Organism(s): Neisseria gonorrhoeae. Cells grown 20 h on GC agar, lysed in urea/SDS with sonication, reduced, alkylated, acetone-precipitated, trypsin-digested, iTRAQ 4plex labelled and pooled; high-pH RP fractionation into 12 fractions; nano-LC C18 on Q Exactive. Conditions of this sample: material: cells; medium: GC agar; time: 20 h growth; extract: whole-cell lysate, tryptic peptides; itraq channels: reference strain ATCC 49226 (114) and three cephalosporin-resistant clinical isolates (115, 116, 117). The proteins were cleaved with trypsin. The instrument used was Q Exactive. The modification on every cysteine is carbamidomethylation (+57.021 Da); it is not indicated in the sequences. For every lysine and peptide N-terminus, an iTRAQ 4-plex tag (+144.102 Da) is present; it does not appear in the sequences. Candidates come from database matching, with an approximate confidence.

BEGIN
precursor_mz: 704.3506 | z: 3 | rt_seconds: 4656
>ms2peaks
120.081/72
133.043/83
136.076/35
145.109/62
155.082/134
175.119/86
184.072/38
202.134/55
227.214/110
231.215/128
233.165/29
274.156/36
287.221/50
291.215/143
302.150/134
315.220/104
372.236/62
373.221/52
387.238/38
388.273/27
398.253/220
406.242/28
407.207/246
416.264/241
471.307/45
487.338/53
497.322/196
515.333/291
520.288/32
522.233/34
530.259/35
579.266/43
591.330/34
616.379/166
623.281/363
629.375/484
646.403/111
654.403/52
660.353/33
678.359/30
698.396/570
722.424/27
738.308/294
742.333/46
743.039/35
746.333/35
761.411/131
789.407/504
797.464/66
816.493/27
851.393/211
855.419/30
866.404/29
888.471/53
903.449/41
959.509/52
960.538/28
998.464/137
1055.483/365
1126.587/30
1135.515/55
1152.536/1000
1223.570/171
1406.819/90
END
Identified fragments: 175.119 y1; 407.207 y3; 522.233 y4; 623.281 y5; 738.308 y6; 851.393 y7; 998.464 y8; 1055.483 y9; 1152.536 y10; 1223.570 y11; 202.134 b1; 315.220 b2; 416.264 b3; 515.333 b4; 629.375 b5; 789.407 b6; 888.471 b7; 959.509 b8; 1135.515 y10-NH3; 398.253 b3-H2O; 497.322 b4-H2O; 287.221 a2; 388.273 a3; 487.338 a4; 761.411 a6; 155.082 int PG; 302.150 int PGF; 530.259 int PGFID; 120.081 imm F; 133.043 imm C(cam); 145.109 tag ion
Top hit: GITVNCVAPGFIDTDMTR - 0.99
Modified residues: only the fixed ones
Elemental formula: C87[13C]3H147N24[15N]O29S2
Mass error: -0.4 ppm
Bond coverage: 16 of 17
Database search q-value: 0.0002
Taxon: Neisseria gonorrhoeae